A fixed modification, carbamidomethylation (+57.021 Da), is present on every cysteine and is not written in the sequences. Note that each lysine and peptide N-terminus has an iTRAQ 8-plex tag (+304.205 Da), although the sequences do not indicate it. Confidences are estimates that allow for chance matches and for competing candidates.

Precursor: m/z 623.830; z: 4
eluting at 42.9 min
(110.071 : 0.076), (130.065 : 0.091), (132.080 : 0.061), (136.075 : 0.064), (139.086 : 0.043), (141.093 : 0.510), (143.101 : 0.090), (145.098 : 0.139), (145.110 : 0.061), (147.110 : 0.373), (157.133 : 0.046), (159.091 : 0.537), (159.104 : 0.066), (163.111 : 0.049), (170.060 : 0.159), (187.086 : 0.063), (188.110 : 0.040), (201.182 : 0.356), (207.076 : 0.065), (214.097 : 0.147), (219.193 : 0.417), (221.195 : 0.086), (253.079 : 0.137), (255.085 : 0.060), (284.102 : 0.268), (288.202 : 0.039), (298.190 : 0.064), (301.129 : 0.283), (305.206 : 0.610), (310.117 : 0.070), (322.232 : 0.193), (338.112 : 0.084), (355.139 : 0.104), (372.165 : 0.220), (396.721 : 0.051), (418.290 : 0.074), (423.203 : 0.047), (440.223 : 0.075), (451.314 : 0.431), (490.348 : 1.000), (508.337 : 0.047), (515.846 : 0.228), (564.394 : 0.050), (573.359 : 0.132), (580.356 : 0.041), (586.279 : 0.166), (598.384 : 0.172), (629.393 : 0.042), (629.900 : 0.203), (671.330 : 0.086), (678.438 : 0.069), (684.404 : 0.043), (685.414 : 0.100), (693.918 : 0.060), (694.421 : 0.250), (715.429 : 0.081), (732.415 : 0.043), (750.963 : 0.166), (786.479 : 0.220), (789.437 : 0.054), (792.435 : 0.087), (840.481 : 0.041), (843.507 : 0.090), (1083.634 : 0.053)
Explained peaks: imm H at 110.07; y4^2+ at 396.72; y1 at 451.31; y2 at 580.36; b7^2+ at 586.28; b9^2+ at 671.33; y4 at 792.44
Peptide: HIDDEEQLGVFIPDEK
Chance of being right: 0.90
Also possible: none in contention
Chemical formula: C97[13C]14H174N26[15N]2O36; Calculated mass: 2491.3056 Da; Intensity explained: 10%; Cleavages seen: 5 of 15; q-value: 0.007; Observed mass: 2491.291 Da

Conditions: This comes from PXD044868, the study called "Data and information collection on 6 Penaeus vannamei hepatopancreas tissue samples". Organism(s): Penaeus vannamei. Conditions of this sample: material: hepatopancreas; treatment: white spot syndrome virus infection; time: 12 h post infection. The enzyme used for digestion was trypsin. The experiment used Q Exactive HF as its mass spectrometer.